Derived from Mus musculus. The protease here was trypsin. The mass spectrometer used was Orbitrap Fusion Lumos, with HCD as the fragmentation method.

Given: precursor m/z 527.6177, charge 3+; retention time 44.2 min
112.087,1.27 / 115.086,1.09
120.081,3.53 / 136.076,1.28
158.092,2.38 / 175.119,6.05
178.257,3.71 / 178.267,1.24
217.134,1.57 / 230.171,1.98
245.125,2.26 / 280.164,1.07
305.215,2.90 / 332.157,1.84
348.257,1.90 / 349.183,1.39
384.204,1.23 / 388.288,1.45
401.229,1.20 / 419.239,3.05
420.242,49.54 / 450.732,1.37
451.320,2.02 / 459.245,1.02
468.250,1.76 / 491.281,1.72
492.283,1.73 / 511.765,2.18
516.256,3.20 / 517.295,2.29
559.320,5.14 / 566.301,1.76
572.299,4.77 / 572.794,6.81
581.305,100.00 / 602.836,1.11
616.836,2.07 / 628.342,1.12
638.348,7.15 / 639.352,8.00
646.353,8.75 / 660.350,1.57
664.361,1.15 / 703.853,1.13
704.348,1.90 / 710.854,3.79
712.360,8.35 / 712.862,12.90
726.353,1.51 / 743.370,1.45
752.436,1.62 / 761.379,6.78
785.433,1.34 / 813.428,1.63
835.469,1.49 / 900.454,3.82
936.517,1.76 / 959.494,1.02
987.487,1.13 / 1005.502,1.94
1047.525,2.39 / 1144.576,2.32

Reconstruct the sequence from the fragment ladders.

The precursor ion at m/z 527.6177 carries charge 3+, so its neutral mass is 1579.831 Da.

y ladder as read from the C-terminus, with water plus a proton (19.018) as the base:
y1 175.119: +156.101 = R
y3 349.183: +174.064 = perhaps S + S
y5 559.320: +210.137 = a gap, perhaps L/I + P
y6 646.353: +87.033 = S
y7 761.379: +115.026 = D
Delta (MH+ - last y): 819.46 = unidentified residues

We read the b series from the N-terminus, starting from a proton (1.007):
b1 420.242: +419.235 = D with the terminal +304.21
b2 517.295: +97.053 = P
b3 664.361: +147.066 = F

Given the precursor mass, the b ion at 664.361 and the y ion at 761.379 break bonds that are 156.11 apart: R

Putting the steps together: [+304.2071]-DPFRDS<gap 210.137><gap 174.064>R. This is not a full sequence.

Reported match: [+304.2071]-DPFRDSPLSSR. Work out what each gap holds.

210.137: PL, 210.137 by calculation
174.064: SS, 174.064 by calculation
The peptide's calculated mass is 1579.828 Da.

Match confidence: 0.99
Assignments: 112.09 = Imm-R-NH3, 120.08 = Imm-F, 158.09 = y1-NH3, 175.12 = y1, 245.13 = y2-NH3, 280.16 = y5 2+, 305.22 = intact tag, 332.16 = y3-NH3, 349.18 = y3, 401.23 = internal PFR, 420.24 = b1, 450.73 = y8-NH3 2+, 459.25 = y8 2+, 468.25 = b5 2+, 511.77 = b6 2+, 516.26 = internal PFRD, 517.30 = b2, 559.32 = y5, 572.30 = y10-H2O 2+, 572.79 = y10-NH3 2+, 581.31 = y10 2+, 616.84 = b8 2+, 628.34 = y6-H2O, 646.35 = y6, 660.35 = b9 2+, 664.36 = b3, 743.37 = y7-H2O, 761.38 = y7, 900.45 = y8-NH3, 1005.50 = b6-NH3, 1047.53 = y9-NH3, 1144.58 = y10-NH3